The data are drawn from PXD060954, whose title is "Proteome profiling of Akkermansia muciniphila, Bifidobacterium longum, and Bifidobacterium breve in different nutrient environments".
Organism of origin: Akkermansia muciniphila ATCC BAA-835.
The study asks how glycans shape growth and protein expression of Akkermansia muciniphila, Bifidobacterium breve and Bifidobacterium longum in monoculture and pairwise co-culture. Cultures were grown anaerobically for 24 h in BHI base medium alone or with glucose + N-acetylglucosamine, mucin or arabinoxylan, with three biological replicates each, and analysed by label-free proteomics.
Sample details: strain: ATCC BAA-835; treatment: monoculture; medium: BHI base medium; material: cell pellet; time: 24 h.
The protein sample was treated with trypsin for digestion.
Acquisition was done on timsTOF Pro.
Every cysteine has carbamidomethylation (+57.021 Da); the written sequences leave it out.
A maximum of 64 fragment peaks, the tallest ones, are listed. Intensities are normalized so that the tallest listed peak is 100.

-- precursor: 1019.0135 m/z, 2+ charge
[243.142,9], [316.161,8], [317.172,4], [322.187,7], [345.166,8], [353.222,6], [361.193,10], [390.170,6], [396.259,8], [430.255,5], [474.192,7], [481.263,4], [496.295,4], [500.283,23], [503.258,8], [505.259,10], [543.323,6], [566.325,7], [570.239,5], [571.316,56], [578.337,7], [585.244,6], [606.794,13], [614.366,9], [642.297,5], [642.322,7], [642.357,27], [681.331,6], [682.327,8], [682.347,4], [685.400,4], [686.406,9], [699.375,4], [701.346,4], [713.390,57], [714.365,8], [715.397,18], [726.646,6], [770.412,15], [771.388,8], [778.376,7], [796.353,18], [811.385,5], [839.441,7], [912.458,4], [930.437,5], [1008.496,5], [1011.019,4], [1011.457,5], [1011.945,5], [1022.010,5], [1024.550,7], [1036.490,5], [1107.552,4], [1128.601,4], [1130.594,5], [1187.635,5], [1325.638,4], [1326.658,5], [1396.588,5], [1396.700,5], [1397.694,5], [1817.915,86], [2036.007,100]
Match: FAPIAAAAGCVVIDNSSAFR (confidence 99%)
Modified residues: only the fixed ones; Molecular formula: C90H141N25O27S; Cleavages seen: 12 of 19; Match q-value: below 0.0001; Source protein: Aspartate-semialdehyde dehydrogenase (asd, B2URK5); Species: Akkermansia muciniphila; Order not fixed by the main ion series: F1-P3, I4-A5, N15-A18, F19-R20
Peak assignments: 322.187 y2; 681.331 y6; 796.353 y7; 1008.496 y9; 1107.552 y10; 316.161 b3; 500.283 b5; 571.316 b6; 642.357 b7; 713.390 b8; 770.412 b9; 930.437 b10; 1128.601 b12; 543.323 a6; 685.400 a8